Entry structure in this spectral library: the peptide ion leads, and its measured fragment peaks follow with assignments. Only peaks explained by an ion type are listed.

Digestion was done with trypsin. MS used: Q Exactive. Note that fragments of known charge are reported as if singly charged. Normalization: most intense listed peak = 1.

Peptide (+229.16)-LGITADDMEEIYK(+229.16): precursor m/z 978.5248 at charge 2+
136.08  0.22 (Y immonium)
230.17  1.00 (tag ion)
315.26  0.12 (a(1)+)
343.25  0.14 (b(1)+)
376.28  0.57 (y(1)+)
400.28  0.27 (b(2)+)
485.37  0.13 (a(3)+)
513.36  0.14 (b(3)+)
539.34  0.18 (y(2)+)
614.41  0.10 (b(4)+)
652.42  0.18 (y(3)+)
800.47  0.18 (b(6)+)
1304.62  0.15 (b(10)+)
1956.04  0.20 (p+)
Reliability: 99%

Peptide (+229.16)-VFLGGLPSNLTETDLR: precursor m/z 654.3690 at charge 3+
120.08  0.18 (F immonium)
157.10  0.10 (internal PS-CO)
158.09  0.06 (y(1)-NH3+)
167.08  0.06 (internal PS-H2O)
175.12  0.28 (y(1)+)
185.09  0.08 (internal PS)
228.13  0.03 (internal NL)
230.17  0.40 (tag ion)
231.10  0.04 (internal TE)
271.17  0.06 (y(2)-NH3+)
281.12  0.07 (internal PSN-H2O)
288.20  0.76 (y(2)+)
299.13  0.11 (internal PSN)
301.24  0.11 (a(1)+)
329.24  0.31 (b(1)+)
448.31  0.03 (a(2)+)
476.31  0.33 (b(2)+)
504.28  0.07 (y(4)+)
561.40  0.04 (a(3)+)
589.39  0.21 (b(3)+)
633.32  0.08 (y(5)+)
646.41  0.32 (b(4)+)
675.44  0.11 (a(5)+)
703.43  1.00 (b(5)+)
734.37  0.28 (y(6)+)
788.52  0.27 (a(6)+)
816.52  0.29 (b(6)+)
847.45  0.08 (y(7)+)
961.49  0.09 (y(8)+)
1031.50  0.04 (y(9)-NH3+)
1048.53  0.13 (y(9)+)
1145.58  0.12 (y(10)+)
Reliability: 99%

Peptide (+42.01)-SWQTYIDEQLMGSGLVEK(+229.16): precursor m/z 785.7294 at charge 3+
136.08  0.17 (Y immonium)
159.09  0.84 (W immonium)
229.12  0.07 (internal ID)
230.17  0.38 (tag ion)
237.12  0.08 (internal TY-CO)
240.10  0.07 (internal EQ-H2O)
245.08  0.14 (internal DE)
258.11  0.06 (internal EQ)
265.12  0.07 (internal TY)
298.12  0.54 (b(2)-H2O+)
315.15  0.27 (internal WQ)
316.13  0.06 (b(2)+)
373.14  0.19 (internal DEQ)
376.28  0.70 (y(1)+)
444.19  0.07 (b(3)+)
486.22  0.11 (internal IDEQ)
487.31  0.09 (y(2)-H2O+)
505.32  1.00 (y(2)+)
527.23  0.39 (b(4)-H2O+)
545.24  0.12 (b(4)+)
604.39  0.68 (y(3)+)
690.29  0.14 (b(5)-H2O+)
717.47  0.11 (y(4)+)
774.49  0.21 (y(5)+)
861.52  0.11 (y(6)+)
918.55  0.34 (y(7)+)
1049.59  0.16 (y(8)+)
Reliability: 99%

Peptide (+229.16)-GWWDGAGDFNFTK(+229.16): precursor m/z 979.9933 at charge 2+
120.08  0.12 (F immonium)
159.09  0.07 (W immonium)
230.17  1.00 (tag ion)
259.20  0.04 (a(1)+)
287.19  0.32 (b(1)+)
376.28  0.34 (y(1)+)
445.28  0.20 (a(2)+)
473.27  0.19 (b(2)+)
477.32  0.10 (y(2)+)
624.39  0.07 (y(3)+)
631.36  0.06 (a(3)+)
659.35  0.04 (b(3)+)
738.44  0.04 (y(4)+)
774.38  0.30 (b(4)+)
831.40  0.05 (b(5)+)
885.50  0.09 (y(5)+)
1074.48  0.10 (b(8)+)
1185.61  0.07 (y(9)+)
Reliability: 99%

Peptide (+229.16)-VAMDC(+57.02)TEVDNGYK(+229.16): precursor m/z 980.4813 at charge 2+
230.17  1.00 (tag ion)
301.24  0.31 (a(1)+)
329.24  0.38 (b(1)+)
372.28  0.06 (a(2)+)
376.28  0.29 (y(1)+)
400.28  0.30 (b(2)+)
503.32  0.03 (a(3)+)
531.32  0.10 (b(3)+)
539.34  0.09 (y(2)+)
596.36  0.14 (y(3)+)
646.34  0.38 (b(4)+)
693.38  0.05 (y(4)-NH3+)
710.40  0.31 (y(4)+)
778.38  0.05 (a(5)+)
806.37  0.07 (b(5)+)
825.43  0.10 (y(5)+)
879.42  0.03 (a(6)+)
907.42  0.06 (b(6)+)
924.50  0.07 (y(6)+)
1008.47  0.04 (a(7)+)
1036.46  0.13 (b(7)+)
1053.54  0.03 (y(7)+)
1135.53  0.04 (b(8)+)
1154.58  0.02 (y(8)+)
1250.56  0.10 (b(9)+)
1314.62  0.04 (y(9)+)
1631.73  0.03 (y(12)+)
Reliability: 99%